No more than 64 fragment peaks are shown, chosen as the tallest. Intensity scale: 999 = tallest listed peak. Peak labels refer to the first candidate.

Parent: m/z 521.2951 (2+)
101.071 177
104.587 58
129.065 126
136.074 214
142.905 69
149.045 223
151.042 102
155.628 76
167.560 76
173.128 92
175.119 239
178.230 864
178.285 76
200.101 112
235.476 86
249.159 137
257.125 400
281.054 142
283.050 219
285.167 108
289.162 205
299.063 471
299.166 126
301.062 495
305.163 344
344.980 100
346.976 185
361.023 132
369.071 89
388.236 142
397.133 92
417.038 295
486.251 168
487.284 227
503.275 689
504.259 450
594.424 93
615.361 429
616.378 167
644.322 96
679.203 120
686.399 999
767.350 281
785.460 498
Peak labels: {"175.119": "y1 +R", "289.162": "y3 +GG", "388.236": "y4 +V", "615.361": "y6 +QV", "686.399": "y7 +A", "785.460": "y8 +V", "129.065": "b2 +GA", "257.125": "b3 +Q", "101.071": "a2"}
Candidates, best first:
#1 GAQVAQVVGGR, 99%
Modifications: none; Theoretical neutral mass: 1040.5727 Da; Mass error: +2.8 ppm; Intensity explained: 31%; Backbone bonds with an ion: 7 of 10; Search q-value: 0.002; Source protein: Uncharacterized protein (I4F81_012558, A0ACC3CJS3); Residues: 536-546; Residues whose order the peaks leave open: G1-A2, Q6-V7

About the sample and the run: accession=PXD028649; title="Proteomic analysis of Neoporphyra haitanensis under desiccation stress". The sample derives from Pyropia haitanensis. Conditions of this sample: material: thalli; treatment: desiccation to 5% relative water content. Cleavage enzyme: trypsin. Spectra were acquired by HCD fragmentation; the instrument was Orbitrap Fusion Lumos.